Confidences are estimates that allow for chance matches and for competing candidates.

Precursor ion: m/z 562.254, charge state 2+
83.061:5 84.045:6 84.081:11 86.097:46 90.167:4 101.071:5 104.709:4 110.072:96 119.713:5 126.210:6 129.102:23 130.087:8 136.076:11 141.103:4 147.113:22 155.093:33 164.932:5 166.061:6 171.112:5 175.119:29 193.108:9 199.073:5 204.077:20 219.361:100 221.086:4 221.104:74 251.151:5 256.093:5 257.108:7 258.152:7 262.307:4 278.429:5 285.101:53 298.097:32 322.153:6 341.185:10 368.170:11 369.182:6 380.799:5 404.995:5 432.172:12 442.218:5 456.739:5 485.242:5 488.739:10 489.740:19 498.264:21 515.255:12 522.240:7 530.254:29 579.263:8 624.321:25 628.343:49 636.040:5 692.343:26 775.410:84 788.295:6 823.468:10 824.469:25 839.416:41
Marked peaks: {"84.045": "E-H2O immonium", "86.097": "L/I immonium", "101.071": "Q immonium", "110.072": "H immonium", "175.119": "y1+", "221.104": "b2-CH4SO+", "257.108": "a2+", "285.101": "b2+", "322.153": "y2+", "368.170": "b3-CH4SO+", "432.172": "b3+", "456.739": "y7-CH4SO++", "488.739": "y7++", "530.254": "precursor-CH4SO++", "579.263": "y4+", "628.343": "y5-CH4SO+", "692.343": "y5+", "775.410": "y6-CH4SO+", "839.416": "y6+"}
Possible sequences: {"M[Oxidation]HFLEQM[Oxidation]R": "99%"}
Matched intensity: 54%
Bonds covered: 6 of 7
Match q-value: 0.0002
Species: Drosophila melanogaster
Measured neutral mass: 1122.493 Da

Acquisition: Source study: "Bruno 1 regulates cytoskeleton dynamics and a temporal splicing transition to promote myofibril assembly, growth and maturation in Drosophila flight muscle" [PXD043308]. The origin of the sample is Drosophila melanogaster. Sample details: material: flight muscle. The protease here was trypsin. Acquisition details: instrument Q Exactive HF, fragmentation HCD.